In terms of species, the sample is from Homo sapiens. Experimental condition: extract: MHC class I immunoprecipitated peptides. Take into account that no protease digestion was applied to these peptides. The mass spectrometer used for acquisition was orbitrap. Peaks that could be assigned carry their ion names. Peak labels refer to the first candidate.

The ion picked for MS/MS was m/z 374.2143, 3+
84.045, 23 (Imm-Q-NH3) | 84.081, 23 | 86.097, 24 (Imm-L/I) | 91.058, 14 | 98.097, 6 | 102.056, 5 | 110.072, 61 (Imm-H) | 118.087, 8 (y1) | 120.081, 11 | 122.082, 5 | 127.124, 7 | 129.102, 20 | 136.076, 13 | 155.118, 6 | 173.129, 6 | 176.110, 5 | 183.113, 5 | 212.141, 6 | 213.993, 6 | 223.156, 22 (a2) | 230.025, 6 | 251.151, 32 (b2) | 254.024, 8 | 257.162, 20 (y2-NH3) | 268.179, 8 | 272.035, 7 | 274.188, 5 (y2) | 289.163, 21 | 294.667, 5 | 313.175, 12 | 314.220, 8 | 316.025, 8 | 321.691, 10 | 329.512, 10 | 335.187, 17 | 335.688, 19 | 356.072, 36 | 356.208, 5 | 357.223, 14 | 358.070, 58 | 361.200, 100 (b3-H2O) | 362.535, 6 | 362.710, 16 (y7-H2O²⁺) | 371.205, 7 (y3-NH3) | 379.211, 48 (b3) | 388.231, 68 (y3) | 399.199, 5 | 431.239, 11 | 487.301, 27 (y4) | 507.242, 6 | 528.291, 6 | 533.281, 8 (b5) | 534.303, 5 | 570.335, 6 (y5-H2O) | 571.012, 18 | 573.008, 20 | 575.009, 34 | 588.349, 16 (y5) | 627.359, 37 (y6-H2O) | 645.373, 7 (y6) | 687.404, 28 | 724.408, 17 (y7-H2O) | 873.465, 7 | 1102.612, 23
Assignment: HIQPGTVNRV (confidence 99%)
Monoisotopic mass: 1119.6149 Da
Mass error: +5.5 ppm
Explained intensity: 50%
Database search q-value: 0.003
From protein: Transcriptional repressor p66-beta (GATAD2B, Q8WXI9)
Location: 323-332
Measured neutral mass: 1119.621 Da
Order not shown by the fragments: H1-I2